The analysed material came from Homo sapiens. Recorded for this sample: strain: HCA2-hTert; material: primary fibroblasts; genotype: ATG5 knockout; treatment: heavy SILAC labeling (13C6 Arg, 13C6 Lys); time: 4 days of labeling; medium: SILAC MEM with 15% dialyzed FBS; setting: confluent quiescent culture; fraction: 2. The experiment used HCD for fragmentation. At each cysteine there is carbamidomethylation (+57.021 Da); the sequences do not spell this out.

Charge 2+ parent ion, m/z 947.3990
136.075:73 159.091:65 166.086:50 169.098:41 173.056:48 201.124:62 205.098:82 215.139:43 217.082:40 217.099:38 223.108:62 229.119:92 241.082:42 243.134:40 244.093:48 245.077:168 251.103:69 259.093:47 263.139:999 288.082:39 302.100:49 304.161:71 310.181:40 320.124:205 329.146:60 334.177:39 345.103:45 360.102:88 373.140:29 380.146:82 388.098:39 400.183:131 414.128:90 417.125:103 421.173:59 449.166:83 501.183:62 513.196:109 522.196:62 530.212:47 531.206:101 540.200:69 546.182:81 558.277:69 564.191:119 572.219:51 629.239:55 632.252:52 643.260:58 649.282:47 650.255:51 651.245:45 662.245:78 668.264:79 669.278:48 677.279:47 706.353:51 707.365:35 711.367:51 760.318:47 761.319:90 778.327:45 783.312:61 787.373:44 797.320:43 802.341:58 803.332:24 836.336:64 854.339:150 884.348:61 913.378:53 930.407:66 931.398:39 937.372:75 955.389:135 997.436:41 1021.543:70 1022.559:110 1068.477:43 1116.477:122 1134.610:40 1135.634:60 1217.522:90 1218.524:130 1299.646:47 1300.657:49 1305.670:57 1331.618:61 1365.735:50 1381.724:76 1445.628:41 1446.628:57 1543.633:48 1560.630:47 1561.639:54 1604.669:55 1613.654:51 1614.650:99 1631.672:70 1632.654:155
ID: FGDEDLTWQDEHSAPF - 99%
Mods: none
Chemical formula: C85H112N20O30
Calculated mass: 1892.7853 Da
Matched intensity: 43%
Bonds covered: 12 of 15
Organism: Homo sapiens
Precursor neutral mass: 1892.783 Da
Order taken from the database: F1-G2, D10-E11, H12-S13
Assigned peaks: {"159.091": "immonium W", "166.086": "y_1", "205.098": "b_2", "263.139": "y_2", "302.100": "int(GDE)", "320.124": "b_3", "334.177": "y_3", "360.102": "int(DED)", "417.125": "int(GDED)", "421.173": "a_4", "449.166": "b_4", "546.182": "b_5-H2O", "558.277": "y_5", "564.191": "b_5", "649.282": "a_6", "677.279": "b_6", "760.318": "b_7-H2O", "778.327": "b_7", "802.341": "y_7", "836.336": "y_14-H2O 2+", "913.378": "y_8-NH3", "930.407": "y_8", "1116.477": "y_9", "1217.522": "y_10", "1218.524": "y_10 13C", "1445.628": "y_12", "1446.628": "y_12 13C", "1560.630": "b_13", "1561.639": "b_13 13C", "1613.654": "b_14-H2O", "1614.650": "b_14-NH3", "1631.672": "b_14"}